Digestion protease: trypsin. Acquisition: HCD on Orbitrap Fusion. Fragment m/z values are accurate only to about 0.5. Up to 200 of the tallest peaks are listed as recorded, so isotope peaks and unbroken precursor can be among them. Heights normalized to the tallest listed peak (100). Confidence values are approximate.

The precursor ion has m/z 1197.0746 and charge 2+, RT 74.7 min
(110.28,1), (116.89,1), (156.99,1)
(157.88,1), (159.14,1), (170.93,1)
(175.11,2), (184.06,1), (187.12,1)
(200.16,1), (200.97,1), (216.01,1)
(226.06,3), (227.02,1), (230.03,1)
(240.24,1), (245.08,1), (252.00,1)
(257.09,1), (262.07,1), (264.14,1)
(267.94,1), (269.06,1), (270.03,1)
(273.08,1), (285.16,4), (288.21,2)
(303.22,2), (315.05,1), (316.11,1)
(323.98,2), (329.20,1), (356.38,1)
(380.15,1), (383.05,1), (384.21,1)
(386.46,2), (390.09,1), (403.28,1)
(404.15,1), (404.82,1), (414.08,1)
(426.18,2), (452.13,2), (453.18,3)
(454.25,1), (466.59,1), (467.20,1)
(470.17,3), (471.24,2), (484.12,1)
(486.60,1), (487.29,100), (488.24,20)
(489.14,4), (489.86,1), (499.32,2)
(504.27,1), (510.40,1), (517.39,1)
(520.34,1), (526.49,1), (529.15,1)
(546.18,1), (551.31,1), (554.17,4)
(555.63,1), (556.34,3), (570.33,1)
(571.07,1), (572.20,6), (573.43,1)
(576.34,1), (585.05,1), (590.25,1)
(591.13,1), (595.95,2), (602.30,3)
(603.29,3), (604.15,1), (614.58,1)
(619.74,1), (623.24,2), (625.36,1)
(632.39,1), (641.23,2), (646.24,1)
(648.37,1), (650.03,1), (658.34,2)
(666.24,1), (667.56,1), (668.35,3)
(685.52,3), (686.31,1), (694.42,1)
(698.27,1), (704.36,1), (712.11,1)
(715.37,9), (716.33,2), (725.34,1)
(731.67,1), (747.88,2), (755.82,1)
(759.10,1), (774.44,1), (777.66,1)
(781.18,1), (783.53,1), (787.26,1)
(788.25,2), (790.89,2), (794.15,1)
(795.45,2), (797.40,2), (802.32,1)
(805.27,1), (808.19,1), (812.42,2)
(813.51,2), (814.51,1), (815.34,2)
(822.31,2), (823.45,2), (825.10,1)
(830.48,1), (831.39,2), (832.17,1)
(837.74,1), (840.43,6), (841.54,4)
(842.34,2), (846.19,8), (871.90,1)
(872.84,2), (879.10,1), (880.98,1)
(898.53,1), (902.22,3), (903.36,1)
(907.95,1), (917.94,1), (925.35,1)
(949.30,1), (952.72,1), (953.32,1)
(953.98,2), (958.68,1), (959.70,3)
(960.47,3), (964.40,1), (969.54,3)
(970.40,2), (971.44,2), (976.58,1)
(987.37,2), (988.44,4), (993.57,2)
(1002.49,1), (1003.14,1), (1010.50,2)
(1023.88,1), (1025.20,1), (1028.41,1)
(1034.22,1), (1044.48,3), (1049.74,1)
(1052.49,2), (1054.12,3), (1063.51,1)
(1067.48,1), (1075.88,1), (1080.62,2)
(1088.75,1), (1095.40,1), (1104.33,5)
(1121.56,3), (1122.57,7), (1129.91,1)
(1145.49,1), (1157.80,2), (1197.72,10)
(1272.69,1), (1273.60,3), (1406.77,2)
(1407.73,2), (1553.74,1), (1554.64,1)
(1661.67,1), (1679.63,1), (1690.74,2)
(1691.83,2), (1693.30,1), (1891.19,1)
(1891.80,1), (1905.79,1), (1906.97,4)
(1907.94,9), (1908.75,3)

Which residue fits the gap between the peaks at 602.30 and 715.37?
Here the gap is 113.07, a match for leucine or isoleucine (L/I) with its residue mass of 113.08.

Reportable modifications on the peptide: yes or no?
The answer is no.

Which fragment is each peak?
288.21 (b3) | 470.17 (y4-NH3) | 487.29 (y4) | 488.24 (y4 isotope) | 572.20 (b6-H2O) | 602.30 (y5) | 715.37 (y6) | 716.33 (y6 isotope) | 822.31 (b8-H2O) | 840.43 (b8) | 841.54 (b8 isotope) | 846.19 (y14^2+) | 953.98 (b17^2+) | 969.54 (b9-H2O) | 987.37 (b9) | 993.57 (y8) | 1044.48 (b10) | 1121.56 (y9) | 1906.97 (b17)

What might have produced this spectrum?
SVTSNTIHFGLDQYDIDPQSR
How sure: 99%

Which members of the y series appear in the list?
y4, y5, y6, y8, y9 and y14.